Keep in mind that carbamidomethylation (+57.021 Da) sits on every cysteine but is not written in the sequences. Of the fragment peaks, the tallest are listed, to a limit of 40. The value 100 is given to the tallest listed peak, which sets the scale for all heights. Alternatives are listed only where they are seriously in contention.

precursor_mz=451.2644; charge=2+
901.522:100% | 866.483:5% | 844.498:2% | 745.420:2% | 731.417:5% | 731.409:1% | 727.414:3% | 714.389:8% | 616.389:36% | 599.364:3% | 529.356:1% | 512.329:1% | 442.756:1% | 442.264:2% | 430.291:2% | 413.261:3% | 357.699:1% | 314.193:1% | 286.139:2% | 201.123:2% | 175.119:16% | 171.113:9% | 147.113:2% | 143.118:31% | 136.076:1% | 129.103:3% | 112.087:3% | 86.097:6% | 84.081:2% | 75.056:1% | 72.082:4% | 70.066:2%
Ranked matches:
- GIDSVVRR [99%]
Mods: none
Bond coverage: 6 of 7
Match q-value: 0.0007
Source protein: Large ribosomal subunit protein eL32 (RPL32, P38061)
Species: Saccharomyces cerevisiae
Neutral mass: 900.514 Da
Explained peaks:
mz,ion
72.082,V immonium
86.097,L/I immonium
112.087,R-NH3 immonium
143.118,a2
171.113,b2
175.119,y1
286.139,b3
314.193,y2-NH3
357.699,y6-NH3++
413.261,y3-NH3
430.291,y3
442.264,precursor-H2O++
442.756,precursor-NH3++
512.329,y4-NH3
529.356,y4
599.364,y5-NH3
616.389,y5
714.389,y6-NH3
727.414,b7
731.417,y6
844.498,y7
901.522,precursor

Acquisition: Organisms in this study: Chlamydomonas reinhardtii and Saccharomyces cerevisiae. Sample details: material: cell lysate; medium: full medium with 2% glucose; extract: GFP-Trap co-immunoprecipitation, on-bead tryptic digest. The digestion used trypsin. The instrument was Q Exactive HF. Peaks come from MaxQuant's processed lists, in which most multiply charged fragments are given as 1+.